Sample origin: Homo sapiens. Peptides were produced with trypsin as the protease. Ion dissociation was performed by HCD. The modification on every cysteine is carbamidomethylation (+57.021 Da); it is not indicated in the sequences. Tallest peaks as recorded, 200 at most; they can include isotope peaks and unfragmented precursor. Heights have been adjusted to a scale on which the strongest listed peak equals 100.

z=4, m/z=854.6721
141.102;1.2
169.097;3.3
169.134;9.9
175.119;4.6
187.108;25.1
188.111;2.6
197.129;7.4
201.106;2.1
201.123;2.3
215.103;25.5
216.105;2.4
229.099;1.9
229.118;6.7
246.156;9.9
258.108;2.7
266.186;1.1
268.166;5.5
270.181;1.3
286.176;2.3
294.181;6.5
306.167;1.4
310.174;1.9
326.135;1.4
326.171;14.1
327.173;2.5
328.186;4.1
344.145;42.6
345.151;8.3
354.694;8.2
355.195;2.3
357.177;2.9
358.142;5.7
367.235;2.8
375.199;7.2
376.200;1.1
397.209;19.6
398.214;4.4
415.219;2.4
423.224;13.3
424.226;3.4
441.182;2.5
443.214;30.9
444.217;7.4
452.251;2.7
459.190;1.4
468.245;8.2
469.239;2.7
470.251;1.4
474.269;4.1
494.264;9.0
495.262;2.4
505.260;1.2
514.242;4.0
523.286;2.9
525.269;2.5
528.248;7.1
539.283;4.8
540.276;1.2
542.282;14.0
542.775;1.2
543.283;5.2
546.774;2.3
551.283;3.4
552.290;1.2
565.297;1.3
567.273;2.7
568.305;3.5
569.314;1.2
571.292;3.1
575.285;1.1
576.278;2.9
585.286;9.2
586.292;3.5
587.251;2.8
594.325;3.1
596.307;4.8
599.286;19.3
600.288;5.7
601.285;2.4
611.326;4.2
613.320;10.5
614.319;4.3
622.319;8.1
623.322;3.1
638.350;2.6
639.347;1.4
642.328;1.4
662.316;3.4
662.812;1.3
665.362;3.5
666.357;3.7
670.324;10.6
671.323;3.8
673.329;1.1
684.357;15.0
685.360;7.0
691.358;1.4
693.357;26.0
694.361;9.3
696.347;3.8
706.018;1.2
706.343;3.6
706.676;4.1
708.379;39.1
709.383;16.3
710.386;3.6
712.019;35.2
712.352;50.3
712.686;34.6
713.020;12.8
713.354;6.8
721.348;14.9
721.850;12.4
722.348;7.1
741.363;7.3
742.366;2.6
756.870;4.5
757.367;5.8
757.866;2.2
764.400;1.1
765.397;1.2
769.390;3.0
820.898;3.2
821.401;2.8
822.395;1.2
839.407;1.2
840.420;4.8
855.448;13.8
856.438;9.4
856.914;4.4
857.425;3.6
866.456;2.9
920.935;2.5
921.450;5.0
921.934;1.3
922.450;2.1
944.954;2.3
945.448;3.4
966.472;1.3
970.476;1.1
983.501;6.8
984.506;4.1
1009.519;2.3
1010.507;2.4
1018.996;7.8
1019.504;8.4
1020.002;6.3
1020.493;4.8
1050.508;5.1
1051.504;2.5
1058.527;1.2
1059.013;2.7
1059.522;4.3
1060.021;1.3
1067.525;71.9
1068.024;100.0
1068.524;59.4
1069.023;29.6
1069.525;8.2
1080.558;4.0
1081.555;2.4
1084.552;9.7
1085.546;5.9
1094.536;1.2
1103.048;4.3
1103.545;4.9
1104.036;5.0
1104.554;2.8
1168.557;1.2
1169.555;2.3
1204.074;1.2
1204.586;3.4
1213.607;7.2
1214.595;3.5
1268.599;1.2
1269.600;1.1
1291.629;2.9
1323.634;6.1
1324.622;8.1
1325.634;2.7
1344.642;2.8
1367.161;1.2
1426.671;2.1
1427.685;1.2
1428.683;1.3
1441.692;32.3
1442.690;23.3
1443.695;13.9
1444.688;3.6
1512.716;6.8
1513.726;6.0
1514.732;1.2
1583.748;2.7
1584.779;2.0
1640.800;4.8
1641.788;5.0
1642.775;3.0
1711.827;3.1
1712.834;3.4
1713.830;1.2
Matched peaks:
mz,ion
141.102,int. AP-CO
169.097,int. AP
169.134,int. PV-CO
175.119,y1
187.108,a2
188.111,a2 isotope
197.129,int. PV
201.106,int. PM-CO
201.123,int. VE-CO
215.103,b2
216.105,b2 isotope
229.099,int. PM
229.118,int. VE
246.156,y2
258.108,int. EAG
268.166,int. APV
270.181,int. VVA
294.181,int. PPV
306.167,y5++
310.174,int. VEV-H2O
326.135,b3-H2O
326.171,int. PVE
327.173,int. PVE isotope
328.186,int. VEV
344.145,b3
345.151,b3 isotope
354.694,y6++
355.195,y6++ isotope
357.177,int. VEAG
358.142,int. PME
375.199,y3
376.200,y3 isotope
397.209,int. APVE
398.214,int. APVE isotope
415.219,a4
423.224,int. PPVE
424.226,int. PPVE isotope
443.214,b4
444.217,b4 isotope
459.190,int. PMET
474.269,y4
494.264,int. PPVEA
525.269,int. PVEAGA
528.248,int. PVEAM
542.282,b5
543.283,b5 isotope
551.283,int. PPVEAG
552.290,int. PPVEAG isotope
587.251,int. PMETQ
599.286,int. PVEAMA
600.288,int. PVEAMA isotope
611.326,y5
613.320,b6
614.319,b6 isotope
684.357,b7
685.360,b7 isotope
691.358,y6-NH3
708.379,y6
709.383,y6 isotope
710.386,y6 2nd isotope
712.019,y20+++
712.352,y20+++ isotope
712.686,y20+++ 2nd isotope
713.020,y20+++ 3rd isotope
721.348,y12++
721.850,y12++ isotope
722.348,y12++ 2nd isotope
756.870,y13++
757.367,y13++ isotope
757.866,y13++ 2nd isotope
820.898,y15++
821.401,y15++ isotope
920.935,y17++
966.472,y8-NH3
970.476,y18++
983.501,y8
984.506,y8 isotope
1009.519,b10
1018.996,y19++
1019.504,y19++ isotope
1020.002,y19++ 2nd isotope
1058.527,y20-H2O++
1059.013,y20-NH3++
1059.522,y20-NH3++ isotope
1060.021,y20-NH3++ 2nd isotope
1067.525,y20++
1068.024,y20++ isotope
1068.524,y20++ 2nd isotope
1069.023,y20++ 3rd isotope
1080.558,b11
1081.555,b11 isotope
1084.552,y9
1085.546,y9 isotope
1094.536,y21-NH3++
1103.048,y21++
1103.545,y21++ isotope
1168.557,y22++
1204.074,y23++
1213.607,y10
1268.599,y24++
1344.642,y11
1428.683,y28-H2O++
1441.692,y12
1442.690,y12 isotope
1443.695,y12 2nd isotope
1444.688,y12 3rd isotope
1512.716,y13
1513.726,y13 isotope
1514.732,y13 2nd isotope
1640.800,y15
1711.827,y16
1712.834,y16 isotope
1713.830,y16 2nd isotope
ID: DVEVVAAPVEAMAPPVEAGAAPMETQFPHVEAR (prob. 99%)
Chemical formula: C150H235N39O48S2; Theoretical neutral mass: 3414.6588 Da; Bonds covered: 28 of 32; Source protein: Testis-expressed protein 13A (TEX13A, Q9BXU3); Protein's organism: Homo sapiens